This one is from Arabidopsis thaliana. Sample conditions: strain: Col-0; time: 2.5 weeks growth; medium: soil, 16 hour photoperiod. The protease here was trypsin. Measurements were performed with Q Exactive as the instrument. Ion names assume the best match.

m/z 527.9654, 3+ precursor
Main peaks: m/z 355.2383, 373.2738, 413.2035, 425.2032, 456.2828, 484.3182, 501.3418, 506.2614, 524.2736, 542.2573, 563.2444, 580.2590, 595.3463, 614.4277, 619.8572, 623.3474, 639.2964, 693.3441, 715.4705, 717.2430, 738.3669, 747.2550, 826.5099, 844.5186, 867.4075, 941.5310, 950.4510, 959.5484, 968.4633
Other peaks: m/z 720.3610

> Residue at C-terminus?
Lysine, written K.

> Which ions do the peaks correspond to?
y3+: 373.2738
y4+: 501.3418
y5+: 614.4277
y6+: 715.4705
y7+: 844.5186
y8+: 959.5484
b5+: 524.2736
b6+: 623.3474
b7+: 738.3669
b8+: 867.4075
b9+: 968.4633
y4-NH3+: 484.3182
y7-H2O+: 826.5099
y8-H2O+: 941.5310
y11-H2O++: 619.8572
b5-H2O+: 506.2614
b7-H2O+: 720.3610
b9-H2O+: 950.4510
a6+: 595.3463
internal IQI: 355.2383
internal PTVD: 413.2035
internal PEPT: 425.2032
internal TIQI: 456.2828

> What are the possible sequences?
VPEPTVDETIQILK (prob. 0.95)

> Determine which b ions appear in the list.
b5, b6, b7, b8 and b9.

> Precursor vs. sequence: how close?
Compared with the calculated m/z (527.9627), the error amounts to +5.2 ppm.